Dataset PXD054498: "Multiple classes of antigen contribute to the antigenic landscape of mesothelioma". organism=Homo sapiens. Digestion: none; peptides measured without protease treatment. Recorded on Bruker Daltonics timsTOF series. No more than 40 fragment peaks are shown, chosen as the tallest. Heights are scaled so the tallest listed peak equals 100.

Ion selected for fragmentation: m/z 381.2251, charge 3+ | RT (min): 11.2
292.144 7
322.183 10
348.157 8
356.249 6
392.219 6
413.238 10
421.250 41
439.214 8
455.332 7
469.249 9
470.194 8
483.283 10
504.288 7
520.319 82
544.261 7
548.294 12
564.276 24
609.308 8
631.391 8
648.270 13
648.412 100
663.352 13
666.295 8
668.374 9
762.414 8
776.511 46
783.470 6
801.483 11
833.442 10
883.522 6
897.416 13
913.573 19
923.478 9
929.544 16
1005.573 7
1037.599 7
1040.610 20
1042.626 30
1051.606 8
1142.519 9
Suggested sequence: TTYKKVVFR
Estimated probability: 99%
PTMs: none; Elemental formula: C54H88N14O13; Monoisotopic mass: 1140.6655 Da; Precursor mass error: -10.5 ppm; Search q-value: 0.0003
Fragment annotation: 322.183 y(2) | 421.250 y(3) | 455.332 internal KKVV | 520.319 y(4) | 631.391 y(5)-NH3 | 648.412 y(5) | 776.511 y(6) | 1040.610 y(8)